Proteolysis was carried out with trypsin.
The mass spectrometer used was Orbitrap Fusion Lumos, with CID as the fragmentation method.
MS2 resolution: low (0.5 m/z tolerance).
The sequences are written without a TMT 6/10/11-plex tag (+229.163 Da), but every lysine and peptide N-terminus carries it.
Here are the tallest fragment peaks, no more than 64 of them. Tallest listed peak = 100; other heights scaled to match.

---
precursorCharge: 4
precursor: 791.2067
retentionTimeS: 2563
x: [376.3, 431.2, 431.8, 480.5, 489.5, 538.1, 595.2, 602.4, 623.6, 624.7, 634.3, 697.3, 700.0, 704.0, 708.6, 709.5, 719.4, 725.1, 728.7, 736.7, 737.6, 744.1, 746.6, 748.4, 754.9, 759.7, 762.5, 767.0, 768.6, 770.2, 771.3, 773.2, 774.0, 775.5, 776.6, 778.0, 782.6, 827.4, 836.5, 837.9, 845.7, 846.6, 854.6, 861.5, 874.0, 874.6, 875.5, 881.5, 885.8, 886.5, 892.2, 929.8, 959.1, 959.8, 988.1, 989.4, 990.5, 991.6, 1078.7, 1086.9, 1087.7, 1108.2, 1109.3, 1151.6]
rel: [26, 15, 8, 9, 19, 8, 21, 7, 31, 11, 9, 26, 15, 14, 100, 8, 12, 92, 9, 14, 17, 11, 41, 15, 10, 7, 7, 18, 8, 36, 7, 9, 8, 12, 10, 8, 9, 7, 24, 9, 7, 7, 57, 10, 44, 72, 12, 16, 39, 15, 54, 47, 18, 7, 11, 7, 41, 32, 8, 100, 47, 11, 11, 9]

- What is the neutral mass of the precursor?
  That works out to 3160.798 Da: (m/z − 1.00728) × 4.

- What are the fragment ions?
  376.3 y1+ | 489.5 y2+ | 602.4 y3+ | 480.5 y4++ | 538.1 y5++ | 595.2 y6++ | 623.6 y7++ | 697.3 y8++ | 746.6 y9++ | 845.7 y11++ | 874.0 y12++ | 1086.9 y16++ | 725.1 y16+++ | 1151.6 y17++ | 881.5 y20+++ | 634.3 b4+ | 748.4 b5+ | 861.5 b6+ | 990.5 b7+ | 708.6 b11++ | 885.8 b15++ | 959.1 b16++ | 991.6 b7+ M+1

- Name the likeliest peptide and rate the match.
  GM[Oxidation]SLNLEPDNVGVVVFGNDKLIK
How sure: very high, 99%

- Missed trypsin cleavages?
  Cleavage did not occur after K20; the total is 1.

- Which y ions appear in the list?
  y1, y2, y3, y4, y5, y6, y7, y8, y9, y11, y12, y16, y17 and y20.